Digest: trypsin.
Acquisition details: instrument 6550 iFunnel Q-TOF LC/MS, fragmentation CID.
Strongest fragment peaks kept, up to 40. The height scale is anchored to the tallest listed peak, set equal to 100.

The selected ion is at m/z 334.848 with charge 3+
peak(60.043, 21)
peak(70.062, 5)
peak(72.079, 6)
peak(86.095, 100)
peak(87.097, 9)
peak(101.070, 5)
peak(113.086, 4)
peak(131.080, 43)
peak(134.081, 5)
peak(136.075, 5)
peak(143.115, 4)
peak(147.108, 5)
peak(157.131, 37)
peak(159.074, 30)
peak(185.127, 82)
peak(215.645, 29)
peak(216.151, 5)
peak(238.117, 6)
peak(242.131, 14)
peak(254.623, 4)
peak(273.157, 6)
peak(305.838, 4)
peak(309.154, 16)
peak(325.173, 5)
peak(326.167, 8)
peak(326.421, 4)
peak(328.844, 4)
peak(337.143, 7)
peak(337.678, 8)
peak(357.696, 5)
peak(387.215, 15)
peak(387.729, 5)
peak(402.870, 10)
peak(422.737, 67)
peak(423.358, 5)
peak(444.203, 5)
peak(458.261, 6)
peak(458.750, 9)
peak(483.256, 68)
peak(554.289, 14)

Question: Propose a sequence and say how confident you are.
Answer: SAAVEDVRR
Estimated confidence: very strong
Other possibilities: n/a

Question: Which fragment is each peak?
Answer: a1 at 60.043 | imm(V) at 72.079 | a2 at 131.080 | b2 at 159.074 | y3²⁺ at 215.645 | y4²⁺ at 273.157 | parent-H2O³⁺ at 328.844 | y5²⁺ at 337.678 | y6²⁺ at 387.215

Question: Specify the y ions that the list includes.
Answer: y3, y4, y5 and y6.

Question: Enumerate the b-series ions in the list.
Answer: b2.